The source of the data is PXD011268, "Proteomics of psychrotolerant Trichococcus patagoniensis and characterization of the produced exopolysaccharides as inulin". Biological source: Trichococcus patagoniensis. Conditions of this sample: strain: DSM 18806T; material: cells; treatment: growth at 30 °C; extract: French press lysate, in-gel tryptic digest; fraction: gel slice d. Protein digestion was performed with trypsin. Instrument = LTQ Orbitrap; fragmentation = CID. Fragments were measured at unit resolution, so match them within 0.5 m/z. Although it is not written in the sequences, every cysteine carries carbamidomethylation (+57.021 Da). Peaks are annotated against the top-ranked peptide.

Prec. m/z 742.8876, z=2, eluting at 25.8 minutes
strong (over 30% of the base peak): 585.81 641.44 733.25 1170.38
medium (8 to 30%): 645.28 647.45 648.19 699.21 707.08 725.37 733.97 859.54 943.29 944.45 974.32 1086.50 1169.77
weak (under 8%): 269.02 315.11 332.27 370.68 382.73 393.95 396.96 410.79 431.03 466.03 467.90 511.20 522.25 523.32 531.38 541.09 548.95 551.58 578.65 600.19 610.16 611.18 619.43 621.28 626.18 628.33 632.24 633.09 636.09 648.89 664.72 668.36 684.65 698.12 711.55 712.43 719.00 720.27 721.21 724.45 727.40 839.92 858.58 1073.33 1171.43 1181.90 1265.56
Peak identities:
315.11: b4
393.95: b5-18
431.03: y4
511.20: b6
585.81: y11^2
621.28: y12^2
626.18: b7
645.28: y6
707.08: y14^2
733.97: precursor-18^2
859.54: y8
974.32: y9
1073.33: y10
1170.38: y11
1171.43: y11 13C
Hits:
1. AN[+0.9840]GAPVDDVTIQGVK, probability 0.95
PTMs: deamidation on N2 | Formula: C63H105N17O24 | Theoretical neutral mass: 1483.7518 Da | Precursor mass error: +5.9 ppm | Cleavages seen: 8 of 14 | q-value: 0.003 | From protein: PTS system IID component (Man family) (C8U37_10883, A0A2T5IL09) | Precursor neutral mass: 1483.761 Da | Order taken from the database: N2-G3, D8-V9, T10-I11, Q12-K15